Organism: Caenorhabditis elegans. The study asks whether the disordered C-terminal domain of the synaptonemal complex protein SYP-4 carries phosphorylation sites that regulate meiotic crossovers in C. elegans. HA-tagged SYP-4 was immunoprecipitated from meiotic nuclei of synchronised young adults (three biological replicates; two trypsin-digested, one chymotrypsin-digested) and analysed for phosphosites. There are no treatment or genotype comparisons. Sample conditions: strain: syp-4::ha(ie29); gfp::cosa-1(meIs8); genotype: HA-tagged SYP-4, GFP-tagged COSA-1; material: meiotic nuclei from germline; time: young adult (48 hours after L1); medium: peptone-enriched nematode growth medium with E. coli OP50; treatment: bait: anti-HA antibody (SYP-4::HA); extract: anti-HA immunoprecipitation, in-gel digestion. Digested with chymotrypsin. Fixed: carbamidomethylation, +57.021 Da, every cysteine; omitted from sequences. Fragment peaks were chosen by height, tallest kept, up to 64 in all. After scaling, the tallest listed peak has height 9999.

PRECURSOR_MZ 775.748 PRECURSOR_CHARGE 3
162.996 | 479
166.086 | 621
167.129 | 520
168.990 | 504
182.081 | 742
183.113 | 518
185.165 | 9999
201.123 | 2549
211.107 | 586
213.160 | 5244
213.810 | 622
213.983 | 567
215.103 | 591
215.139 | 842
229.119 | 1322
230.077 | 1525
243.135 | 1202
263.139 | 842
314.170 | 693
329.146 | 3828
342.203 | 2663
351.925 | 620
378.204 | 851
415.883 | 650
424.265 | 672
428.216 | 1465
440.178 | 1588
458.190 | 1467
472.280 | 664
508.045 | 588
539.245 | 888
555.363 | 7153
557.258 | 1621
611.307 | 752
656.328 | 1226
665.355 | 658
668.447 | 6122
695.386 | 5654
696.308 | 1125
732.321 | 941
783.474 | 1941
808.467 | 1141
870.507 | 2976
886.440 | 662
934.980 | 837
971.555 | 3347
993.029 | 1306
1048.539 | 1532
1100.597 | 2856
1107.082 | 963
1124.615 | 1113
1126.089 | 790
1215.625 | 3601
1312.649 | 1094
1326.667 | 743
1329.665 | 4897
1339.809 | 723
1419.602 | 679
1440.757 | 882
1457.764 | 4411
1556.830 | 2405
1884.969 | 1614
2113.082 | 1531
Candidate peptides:
1. LVEVNDVVKNDETSDIPRAVL - 99%
Modifications: none
Monoisotopic mass: 2324.2224 Da
Backbone bonds with an ion: 13 of 20
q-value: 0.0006
Source protein: Very long-chain specific acyl-CoA dehydrogenase, mitochondrial (acdh-12, Q19057)
Position in protein: 82-102
Measured neutral mass: 2324.222 Da
Specificity: one end was not made by the enzyme
Order not fixed by the main ion series: L1-V2, N5-V7, P17-L21
Explained peaks:
555.36	y5
668.45	y6
783.47	y7
870.51	y8
971.56	y9
1100.60	y10
1215.63	y11
1329.67	y12
1457.76	y13
1556.83	y14
1884.97	y17
2113.08	y19
213.16	b2
342.20	b3
1312.65	y12-NH3
656.33	y12-H2O(2+)
1048.54	y19-NH3(2+)
185.17	a2
201.12	VE-CO internal
211.11	VE-H2O internal
215.10	DV internal
229.12	VE internal
230.08	ND internal
314.17	DVV internal
329.15	VND internal
424.27	PRAV internal
428.22	VNDV internal
458.19	EVND internal